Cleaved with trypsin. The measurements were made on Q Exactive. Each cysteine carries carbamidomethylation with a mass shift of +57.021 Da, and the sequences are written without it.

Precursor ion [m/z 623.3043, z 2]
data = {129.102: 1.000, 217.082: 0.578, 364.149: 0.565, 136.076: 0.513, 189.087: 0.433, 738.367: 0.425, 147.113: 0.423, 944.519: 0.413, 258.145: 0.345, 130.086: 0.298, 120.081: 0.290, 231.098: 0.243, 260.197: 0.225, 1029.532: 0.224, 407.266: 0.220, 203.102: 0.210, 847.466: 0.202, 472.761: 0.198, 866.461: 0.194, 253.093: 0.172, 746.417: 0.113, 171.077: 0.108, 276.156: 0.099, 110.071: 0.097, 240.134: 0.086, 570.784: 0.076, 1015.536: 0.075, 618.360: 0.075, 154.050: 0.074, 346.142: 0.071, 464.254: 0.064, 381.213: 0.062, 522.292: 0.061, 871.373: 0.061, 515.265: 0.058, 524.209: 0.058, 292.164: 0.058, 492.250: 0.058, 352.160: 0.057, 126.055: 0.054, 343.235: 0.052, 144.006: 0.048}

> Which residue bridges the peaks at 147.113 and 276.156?
With a residue mass of 129.043, glutamate (E) matches the gap of 129.043.

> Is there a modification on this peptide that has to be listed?
No reportable modification.

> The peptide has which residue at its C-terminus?
Lysine, written K.

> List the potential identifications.
SEYKDTFVEK
Conf.: 99%
Competing matches: none

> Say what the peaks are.
120.08 immonium F; 129.10 y1-H2O; 130.09 y1-NH3; 136.08 immonium Y; 147.11 y1; 189.09 a2; 217.08 b2; 258.15 y2-H2O; 276.16 y2; 292.16 int YK; 346.14 int DTF-H2O; 364.15 int DTF; 515.27 y8++; 522.29 y4; 570.78 y9-H2O++; 738.37 y6; 866.46 y7; 1029.53 y8

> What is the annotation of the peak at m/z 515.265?
Ion y8++ is the peak at m/z 515.265: the last 8 residues (YKDTFVEK), charge 2+.

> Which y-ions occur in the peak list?
y1, y2, y4, y6, y7 and y8.